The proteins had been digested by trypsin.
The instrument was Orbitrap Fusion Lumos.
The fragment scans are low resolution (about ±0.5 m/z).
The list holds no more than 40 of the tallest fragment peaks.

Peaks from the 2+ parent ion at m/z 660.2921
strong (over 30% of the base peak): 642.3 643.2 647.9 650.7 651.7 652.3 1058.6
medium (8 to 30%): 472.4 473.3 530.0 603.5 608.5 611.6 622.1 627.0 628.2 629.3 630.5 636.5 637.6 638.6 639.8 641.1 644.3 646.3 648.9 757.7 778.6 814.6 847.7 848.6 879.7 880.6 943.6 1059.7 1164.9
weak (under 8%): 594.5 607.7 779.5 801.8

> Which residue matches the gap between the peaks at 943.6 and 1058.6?
gap=115.0; residue=aspartate (D); residue mass=115.0

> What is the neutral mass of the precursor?
Neutral mass = 2 × (m/z − 1.00728) = 1318.570 Da.

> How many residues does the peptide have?
12 residues long.

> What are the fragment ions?
y7+ (757.7) | y8+ (814.6) | y9+ (943.6) | y9++ (472.4) | y10+ (1058.6) | y10++ (530.0) | b8+ (847.7) | b11+ (1164.9) | y11-H2O++ (594.5) | y11++ or b6-NH3+ (603.5) | precursor-H2O++ (651.7) | b8+ isotope (848.6) | y10+ isotope (1059.7)

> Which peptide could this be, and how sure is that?
NFDEGGARPYGH
Est. probability: 99%

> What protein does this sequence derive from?
60S ribosomal protein L27 (SELMODRAFT_166700, D8QZM0), residues 28 to 39.

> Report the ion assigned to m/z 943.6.
m/z 943.6, ion y9+, the last 9 residues (EGGARPYGH), charge 1+.